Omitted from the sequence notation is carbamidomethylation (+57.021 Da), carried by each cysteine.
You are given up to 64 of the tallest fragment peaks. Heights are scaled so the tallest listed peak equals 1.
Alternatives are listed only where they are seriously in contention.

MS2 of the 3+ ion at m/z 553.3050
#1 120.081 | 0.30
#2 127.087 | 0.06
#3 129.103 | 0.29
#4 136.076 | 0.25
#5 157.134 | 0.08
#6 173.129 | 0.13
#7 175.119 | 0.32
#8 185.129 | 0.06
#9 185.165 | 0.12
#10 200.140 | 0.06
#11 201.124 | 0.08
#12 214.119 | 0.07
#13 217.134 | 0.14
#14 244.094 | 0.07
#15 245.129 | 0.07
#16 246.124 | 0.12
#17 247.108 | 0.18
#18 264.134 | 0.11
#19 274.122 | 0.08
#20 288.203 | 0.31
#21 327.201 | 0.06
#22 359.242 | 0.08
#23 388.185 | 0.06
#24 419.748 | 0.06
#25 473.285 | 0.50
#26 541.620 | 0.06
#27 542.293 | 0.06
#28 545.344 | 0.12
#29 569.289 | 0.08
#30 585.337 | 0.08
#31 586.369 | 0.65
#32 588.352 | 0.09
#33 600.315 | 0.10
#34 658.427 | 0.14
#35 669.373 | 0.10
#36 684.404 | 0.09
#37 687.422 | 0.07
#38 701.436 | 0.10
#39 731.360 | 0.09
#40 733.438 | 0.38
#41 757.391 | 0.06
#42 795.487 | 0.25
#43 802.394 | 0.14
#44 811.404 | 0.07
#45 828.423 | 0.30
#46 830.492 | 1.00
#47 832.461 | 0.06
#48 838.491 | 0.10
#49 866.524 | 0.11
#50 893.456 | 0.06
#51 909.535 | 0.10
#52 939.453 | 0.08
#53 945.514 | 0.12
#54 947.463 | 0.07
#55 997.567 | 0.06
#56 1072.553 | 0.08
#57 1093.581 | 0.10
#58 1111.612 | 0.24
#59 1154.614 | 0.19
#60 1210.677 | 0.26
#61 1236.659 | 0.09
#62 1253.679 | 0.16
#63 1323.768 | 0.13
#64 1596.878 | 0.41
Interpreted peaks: immonium F (120.081) | internal-AL-CO (157.134) | internal-SL-CO (173.129) | y1 (175.119) | internal-AL (185.129) | b2 (200.140) | internal-SL (201.124) | internal-PF-CO (217.134) | internal-QD (244.094) | internal-PF (245.129) | y2 (288.203) | y3 (359.242) | y4 (473.285) | b6 (585.337) | y5 (586.369) | y6 (733.438) | b8-NH3 (811.404) | b8 (828.423) | y7 (830.492) | y8 (945.514) | b10 (1072.553)
Match: AKGQSLQDPFLNALR
Estimated probability: 0.99
Precursor mass error: -1.0 ppm; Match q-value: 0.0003; From protein: RNA-binding protein Hfq (hfq, A0AA42R0J7); Precursor neutral mass: 1656.893 Da; Residues the ladder does not order: A1-K2, G3-L6

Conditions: The specimen is from Enterobacter cloacae. Recorded for this sample: strain: ATCC 23355; material: cell lysate; extract: streptavidin enrichment of click-labelled proteins. The proteins were cleaved with trypsin. The experiment used Q Exactive Plus as its mass spectrometer. Fragment peaks have been charge-reduced to 1+ wherever their charge could be determined.